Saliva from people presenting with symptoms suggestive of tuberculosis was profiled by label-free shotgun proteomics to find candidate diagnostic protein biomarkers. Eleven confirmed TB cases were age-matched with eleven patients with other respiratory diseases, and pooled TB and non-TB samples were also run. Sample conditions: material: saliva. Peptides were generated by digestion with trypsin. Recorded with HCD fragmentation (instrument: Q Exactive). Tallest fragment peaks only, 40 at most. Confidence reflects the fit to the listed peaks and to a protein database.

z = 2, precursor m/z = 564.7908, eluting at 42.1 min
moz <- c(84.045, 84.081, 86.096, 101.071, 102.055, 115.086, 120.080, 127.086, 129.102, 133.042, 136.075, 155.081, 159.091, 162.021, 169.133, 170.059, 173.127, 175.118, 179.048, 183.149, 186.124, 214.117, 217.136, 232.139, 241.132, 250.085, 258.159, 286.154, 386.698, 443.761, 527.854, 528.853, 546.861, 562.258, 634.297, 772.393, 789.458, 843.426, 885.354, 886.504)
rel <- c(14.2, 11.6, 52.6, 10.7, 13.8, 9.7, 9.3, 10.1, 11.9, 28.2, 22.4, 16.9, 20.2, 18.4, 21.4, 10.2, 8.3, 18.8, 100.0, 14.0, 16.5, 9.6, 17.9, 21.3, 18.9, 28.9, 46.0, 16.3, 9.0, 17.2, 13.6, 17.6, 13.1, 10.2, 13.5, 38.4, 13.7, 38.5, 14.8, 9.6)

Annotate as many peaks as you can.
175.12 y1 +R | 232.14 y2 +G | 562.26 y5 +NTD | 772.39 y7 +PL | 386.70 y7^2 | 843.43 y8 +A | 286.15 b2 +WV | 258.16 a2 | 86.10 immonium L/I | 159.09 immonium W

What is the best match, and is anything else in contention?
WVAPLNTDGR (confidence 99%)

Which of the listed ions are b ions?
b2.

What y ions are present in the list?
y1, y2, y5, y7 and y8.